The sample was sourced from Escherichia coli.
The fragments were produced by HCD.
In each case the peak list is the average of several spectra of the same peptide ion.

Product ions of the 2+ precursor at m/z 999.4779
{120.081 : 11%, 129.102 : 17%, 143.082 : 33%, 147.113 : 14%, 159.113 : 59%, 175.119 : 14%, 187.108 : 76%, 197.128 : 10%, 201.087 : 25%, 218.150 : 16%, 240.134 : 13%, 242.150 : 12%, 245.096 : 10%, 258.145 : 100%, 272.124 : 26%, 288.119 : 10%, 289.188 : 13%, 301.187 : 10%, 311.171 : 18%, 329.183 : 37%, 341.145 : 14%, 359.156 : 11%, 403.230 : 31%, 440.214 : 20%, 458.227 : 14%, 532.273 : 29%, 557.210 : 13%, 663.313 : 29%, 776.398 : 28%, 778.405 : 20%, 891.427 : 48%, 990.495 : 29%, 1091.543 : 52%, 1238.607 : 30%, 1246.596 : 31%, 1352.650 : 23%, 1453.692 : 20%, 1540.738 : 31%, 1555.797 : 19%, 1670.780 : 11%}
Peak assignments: 147.11 is y1+ | 218.15 is y2+ | 289.19 is y3+ | 403.23 is y4+ | 532.27 is y5+ | 663.31 is y6+ | 776.40 is y7+ | 891.43 is y8+ | 990.50 is y9+ | 1091.54 is y10+ | 1238.61 is y11+ | 1352.65 is y12+ | 1453.69 is y13+ | 1540.74 is y14+ | 187.11 is b2+ | 258.15 is b3+ | 329.18 is b4+ | 458.23 is b5+ | 129.10 is y1-H2O+ | 240.13 is b3-H2O+ | 311.17 is b4-H2O+ | 440.21 is b5-H2O+ | 159.11 is a2+ | 301.19 is a4+ | 143.08 is internal AA | 201.09 is internal AE | 242.15 is internal VAA | 272.12 is internal AAE | 288.12 is internal AES | 359.16 is internal AAES | 120.08 is imm F
ID: SVAAESTNFTVDLMENAAK
Estimated confidence: almost certain, 99%
Competing matches: none in contention
Protein: Protein FimF (fimF, P08189)
Position in protein: 39-57
Organism: Escherichia coli
Order not shown by the fragments: S1-V2